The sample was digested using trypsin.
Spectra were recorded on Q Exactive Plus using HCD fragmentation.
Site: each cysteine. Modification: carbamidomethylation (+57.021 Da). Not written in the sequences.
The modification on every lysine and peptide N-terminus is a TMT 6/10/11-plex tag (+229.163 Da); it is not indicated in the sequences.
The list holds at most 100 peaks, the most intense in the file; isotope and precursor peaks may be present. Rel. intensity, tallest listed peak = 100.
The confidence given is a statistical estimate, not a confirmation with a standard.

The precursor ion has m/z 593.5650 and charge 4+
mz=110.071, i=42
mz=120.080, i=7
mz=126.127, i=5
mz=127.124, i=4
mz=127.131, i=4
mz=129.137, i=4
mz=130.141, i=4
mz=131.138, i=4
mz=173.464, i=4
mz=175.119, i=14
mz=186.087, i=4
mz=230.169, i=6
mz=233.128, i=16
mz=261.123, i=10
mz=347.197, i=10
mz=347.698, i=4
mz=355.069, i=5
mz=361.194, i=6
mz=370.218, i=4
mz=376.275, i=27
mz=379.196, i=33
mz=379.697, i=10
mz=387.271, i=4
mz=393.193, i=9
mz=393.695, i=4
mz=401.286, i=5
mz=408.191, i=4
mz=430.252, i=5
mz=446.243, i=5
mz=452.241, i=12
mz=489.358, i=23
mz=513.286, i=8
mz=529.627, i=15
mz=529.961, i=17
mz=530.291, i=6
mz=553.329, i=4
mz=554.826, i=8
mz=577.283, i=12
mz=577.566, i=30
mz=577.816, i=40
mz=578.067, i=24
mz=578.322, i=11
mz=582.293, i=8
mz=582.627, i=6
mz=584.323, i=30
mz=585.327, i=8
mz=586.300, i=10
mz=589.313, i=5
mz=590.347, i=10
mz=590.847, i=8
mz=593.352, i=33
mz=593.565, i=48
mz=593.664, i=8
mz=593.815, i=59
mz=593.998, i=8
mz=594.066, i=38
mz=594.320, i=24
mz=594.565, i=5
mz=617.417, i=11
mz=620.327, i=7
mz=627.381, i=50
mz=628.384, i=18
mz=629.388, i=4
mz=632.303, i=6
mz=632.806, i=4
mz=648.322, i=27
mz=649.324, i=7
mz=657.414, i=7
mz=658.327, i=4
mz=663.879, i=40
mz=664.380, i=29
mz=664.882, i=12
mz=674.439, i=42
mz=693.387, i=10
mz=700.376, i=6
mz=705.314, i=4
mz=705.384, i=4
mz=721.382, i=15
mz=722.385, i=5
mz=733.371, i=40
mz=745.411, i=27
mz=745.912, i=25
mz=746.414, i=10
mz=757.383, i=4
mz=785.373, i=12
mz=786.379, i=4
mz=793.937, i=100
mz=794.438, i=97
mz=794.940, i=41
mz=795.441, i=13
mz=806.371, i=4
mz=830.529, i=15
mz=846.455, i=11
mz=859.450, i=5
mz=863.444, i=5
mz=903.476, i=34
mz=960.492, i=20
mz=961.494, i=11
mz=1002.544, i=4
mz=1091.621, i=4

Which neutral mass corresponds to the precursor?
M = (m/z − 1.00728) × 4 = 2370.231 Da.

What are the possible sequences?
EAM[Oxidation]AHPYFAPIRDPEILR (confidence 99%)

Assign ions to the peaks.
y_13++ = 793.937, y_13++ iso1 = 794.438, prec++++ iso1 = 593.815, y_5 = 627.381, prec++++ = 593.565, immonium H = 110.071, y_13++ iso2 = 794.940, prec-CH4SO++++ iso1 = 577.816, y_11++ = 663.879, prec++++ iso2 = 594.066, prec-CH4SO++++ = 577.566, b_4-CH4SO = 584.323, y_11++ iso1 = 664.380, y_12++ = 745.411, b_4 = 648.322, y_12++ iso1 = 745.912, prec++++ iso3 = 594.320, prec-CH4SO++++ iso2 = 578.067, y_5 iso1 = 628.384, y_13+++ iso1 = 529.961, internal-PY-CO = 233.128, b_5-CH4SO = 721.382, y_13+++ = 529.627, y_1 = 175.119, y_13++ iso3 = 795.441, b_3 = 577.283, b_5 = 785.373, y_11++ iso2 = 664.882, prec-CH4SO++++ iso3 = 578.322, y_12++ iso2 = 746.414, y_10++ = 590.347, internal-PY = 261.123, b_5++ = 393.193, b_3-CH4SO = 513.286, y_9++ = 554.826, y_10++ iso1 = 590.847, b_13+++ = 582.293, b_4-CH4SO iso1 = 585.327, b_4 iso1 = 649.324, immonium F = 120.080, a_4 = 620.327, b_9++ = 632.303, b_13+++ iso1 = 582.627, whole tag = 230.169, y_13+++ iso2 = 530.291, b_2 = 430.252, prec-NH3++++ = 589.313, y_3 = 401.286, b_5-CH4SO iso1 = 722.385, reporter ion = 126.127, reporter ion = 129.137, y_9+++ = 370.218, y_5 iso2 = 629.388, reporter ion = 130.141, a_5 = 757.383, reporter ion = 127.131, reporter ion = 131.138, y_9-NH3 = 1091.621, internal-PYF = 408.191, b_9++ iso1 = 632.806, reporter ion = 127.124, b_5 iso1 = 786.379, b_5++ iso1 = 393.695

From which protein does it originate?
Casein kinase II subunit alpha (CTHT_0060510, G0SF20, Chaetomium thermophilum), residues 407 to 424.

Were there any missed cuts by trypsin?
1 missed: after R12.

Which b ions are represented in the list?
b2, b3, b4, b5, b9 and b13.